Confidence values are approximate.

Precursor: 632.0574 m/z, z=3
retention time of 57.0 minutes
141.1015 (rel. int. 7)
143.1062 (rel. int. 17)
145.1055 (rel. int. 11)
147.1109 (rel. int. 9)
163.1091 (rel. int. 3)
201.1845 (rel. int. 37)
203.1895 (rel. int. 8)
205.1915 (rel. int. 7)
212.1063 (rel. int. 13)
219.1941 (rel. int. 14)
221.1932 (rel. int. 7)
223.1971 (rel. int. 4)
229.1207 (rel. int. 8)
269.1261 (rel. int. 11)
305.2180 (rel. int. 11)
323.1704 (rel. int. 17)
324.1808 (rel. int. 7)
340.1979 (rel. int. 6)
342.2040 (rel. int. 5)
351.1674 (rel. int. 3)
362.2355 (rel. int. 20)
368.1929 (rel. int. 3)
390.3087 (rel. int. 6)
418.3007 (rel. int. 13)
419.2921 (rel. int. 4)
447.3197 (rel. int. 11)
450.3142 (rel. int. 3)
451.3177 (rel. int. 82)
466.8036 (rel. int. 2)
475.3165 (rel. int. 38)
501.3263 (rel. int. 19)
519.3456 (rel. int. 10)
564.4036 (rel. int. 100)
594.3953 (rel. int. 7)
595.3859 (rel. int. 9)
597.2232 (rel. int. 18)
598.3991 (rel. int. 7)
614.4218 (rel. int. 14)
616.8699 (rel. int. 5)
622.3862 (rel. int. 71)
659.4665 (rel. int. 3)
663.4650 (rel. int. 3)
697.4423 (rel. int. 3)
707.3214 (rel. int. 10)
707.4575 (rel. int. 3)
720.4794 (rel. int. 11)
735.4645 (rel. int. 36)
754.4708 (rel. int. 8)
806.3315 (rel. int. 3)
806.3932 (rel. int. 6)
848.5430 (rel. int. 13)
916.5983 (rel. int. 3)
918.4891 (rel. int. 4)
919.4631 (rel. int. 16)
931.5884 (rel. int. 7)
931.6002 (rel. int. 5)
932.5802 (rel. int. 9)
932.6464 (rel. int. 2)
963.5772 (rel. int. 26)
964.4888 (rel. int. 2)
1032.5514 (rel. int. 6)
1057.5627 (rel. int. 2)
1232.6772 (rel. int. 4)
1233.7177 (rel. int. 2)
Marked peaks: int. PNG = 269.1261, int. IID = 342.2040, b1 = 362.2355, int. PNGV = 368.1929, a2 = 447.3197, y1 = 451.3177, b2 = 475.3165, y2 = 564.4036, a3 = 594.3953, b3 = 622.3862, y3 = 663.4650, y4 = 720.4794, b4 = 735.4645, b5 = 848.5430, y6 = 931.5884, b6 = 963.5772
Best match: (itraq8)-GLFIIDPNGVIK(itraq8) (99%)
Mods: an iTRAQ 8-plex tag on the N-terminus and an iTRAQ 8-plex tag on K12; Calculated monoisotopic mass: 1893.1549 Da; Error: -2.4 ppm; From protein: Thioredoxin-dependent peroxide reductase, mitochondrial (PRDX3, P30048); Order not fixed by the main ion series: P7-N8

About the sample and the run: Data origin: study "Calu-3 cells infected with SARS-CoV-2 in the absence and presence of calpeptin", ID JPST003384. The sample originates from Homo sapiens. The sample: strain: Calu-3; material: cells. Digestion protease: trypsin. MS used: TripleTOF 5600.